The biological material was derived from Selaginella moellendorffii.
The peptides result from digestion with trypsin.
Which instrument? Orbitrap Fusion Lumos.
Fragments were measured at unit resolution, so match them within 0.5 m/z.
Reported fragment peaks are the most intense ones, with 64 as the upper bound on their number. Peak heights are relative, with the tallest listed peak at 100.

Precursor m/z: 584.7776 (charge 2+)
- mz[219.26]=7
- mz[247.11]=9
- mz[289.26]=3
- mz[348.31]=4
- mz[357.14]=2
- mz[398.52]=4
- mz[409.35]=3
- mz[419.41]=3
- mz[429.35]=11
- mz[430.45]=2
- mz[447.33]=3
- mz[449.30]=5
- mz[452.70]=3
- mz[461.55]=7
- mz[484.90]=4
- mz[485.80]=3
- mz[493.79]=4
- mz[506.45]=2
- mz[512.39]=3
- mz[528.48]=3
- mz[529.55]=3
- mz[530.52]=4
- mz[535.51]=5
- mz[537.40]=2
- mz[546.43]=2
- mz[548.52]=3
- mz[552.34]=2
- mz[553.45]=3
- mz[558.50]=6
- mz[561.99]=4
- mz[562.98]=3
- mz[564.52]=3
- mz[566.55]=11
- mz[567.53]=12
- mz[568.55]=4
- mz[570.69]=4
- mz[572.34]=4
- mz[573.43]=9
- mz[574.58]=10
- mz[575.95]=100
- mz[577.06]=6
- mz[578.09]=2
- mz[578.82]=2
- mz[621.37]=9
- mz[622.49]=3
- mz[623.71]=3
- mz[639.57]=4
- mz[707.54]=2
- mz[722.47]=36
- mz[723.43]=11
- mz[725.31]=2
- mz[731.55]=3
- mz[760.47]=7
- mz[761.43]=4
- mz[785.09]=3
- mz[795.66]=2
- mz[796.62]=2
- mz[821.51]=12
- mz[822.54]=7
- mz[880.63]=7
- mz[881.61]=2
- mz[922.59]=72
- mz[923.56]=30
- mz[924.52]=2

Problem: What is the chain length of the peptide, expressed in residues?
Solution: Peptide length = 10 residues.

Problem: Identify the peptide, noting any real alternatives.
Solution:
* FVTVTDDESR (very high)

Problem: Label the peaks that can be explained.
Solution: 219.26 -> a2 | 247.11 -> b2 | 348.31 -> b3 | 419.41 -> a4 | 429.35 -> b4-H2O | 430.45 -> b4-H2O M+1 | 447.33 -> b4 | 506.45 -> y4 | 530.52 -> b5-H2O | 548.52 -> b5 | 575.95 -> precursor-H2O^2+ | 621.37 -> y5 | 622.49 -> y5 M+1 | 722.47 -> y6 | 723.43 -> y6 M+1 | 760.47 -> b7-H2O | 761.43 -> b7-H2O M+1 | 821.51 -> y7 | 822.54 -> y7 M+1 | 922.59 -> y8 | 923.56 -> y8 M+1

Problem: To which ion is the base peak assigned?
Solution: At m/z 575.95: precursor-H2O^2+, corresponding to the whole peptide after loss of water.

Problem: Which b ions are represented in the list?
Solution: b2, b3, b4 and b5.

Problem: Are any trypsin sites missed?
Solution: No.